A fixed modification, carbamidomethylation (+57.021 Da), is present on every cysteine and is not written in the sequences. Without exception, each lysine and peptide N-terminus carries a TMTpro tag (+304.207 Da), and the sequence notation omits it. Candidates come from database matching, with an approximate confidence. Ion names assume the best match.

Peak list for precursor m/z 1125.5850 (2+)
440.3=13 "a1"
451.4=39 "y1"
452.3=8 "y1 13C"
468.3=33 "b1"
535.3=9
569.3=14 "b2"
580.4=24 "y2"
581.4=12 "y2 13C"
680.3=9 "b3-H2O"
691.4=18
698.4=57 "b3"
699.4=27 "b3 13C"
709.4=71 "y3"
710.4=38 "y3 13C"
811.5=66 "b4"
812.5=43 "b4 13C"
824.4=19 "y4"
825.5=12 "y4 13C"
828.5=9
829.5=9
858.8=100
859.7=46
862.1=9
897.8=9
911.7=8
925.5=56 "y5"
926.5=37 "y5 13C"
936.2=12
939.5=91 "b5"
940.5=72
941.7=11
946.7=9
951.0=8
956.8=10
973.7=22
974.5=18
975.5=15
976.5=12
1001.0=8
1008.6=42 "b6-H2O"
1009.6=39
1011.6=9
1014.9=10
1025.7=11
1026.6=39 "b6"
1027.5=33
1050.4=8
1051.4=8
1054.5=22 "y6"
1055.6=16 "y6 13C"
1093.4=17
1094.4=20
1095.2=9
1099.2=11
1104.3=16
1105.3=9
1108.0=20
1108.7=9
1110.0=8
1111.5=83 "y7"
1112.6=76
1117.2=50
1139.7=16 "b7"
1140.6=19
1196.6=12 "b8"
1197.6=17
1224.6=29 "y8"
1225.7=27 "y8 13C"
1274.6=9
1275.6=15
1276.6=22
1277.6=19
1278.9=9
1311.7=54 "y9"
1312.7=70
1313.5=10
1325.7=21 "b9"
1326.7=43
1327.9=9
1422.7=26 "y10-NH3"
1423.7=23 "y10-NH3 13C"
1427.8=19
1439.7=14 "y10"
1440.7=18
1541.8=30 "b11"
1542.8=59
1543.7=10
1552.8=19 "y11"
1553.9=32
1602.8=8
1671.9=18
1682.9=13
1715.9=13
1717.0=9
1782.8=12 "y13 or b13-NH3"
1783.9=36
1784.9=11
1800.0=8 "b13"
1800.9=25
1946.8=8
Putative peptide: YTELQSLGETDEEK
Probability correct: 99%
Chemical formula: C85[13C]14H158N18[15N]4O36 | Monoisotopic mass: 2249.1560 Da | Precursor error: -0.3 ppm | Share of listed intensity explained: 47% | Source protein: Small ribosomal subunit protein mS23 (Mrps23, D3ZIN7) | Position in protein: 103-116 | Species: Rattus norvegicus | Neutral mass: 2249.155 Da | Order not shown by the fragments: none

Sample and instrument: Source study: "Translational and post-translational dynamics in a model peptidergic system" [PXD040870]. The sample under study is from Rattus norvegicus. Sample details: strain: Sprague Dawley; material: supraoptic nucleus (neuronal cell bodies); group: treatments mixed within TMT plex: control and 48 h water deprivation; fraction: 13. Digestion was done with trypsin. Data were collected with CID fragmentation on Orbitrap Fusion Lumos. The fragment scans are low resolution (about ±0.5 m/z).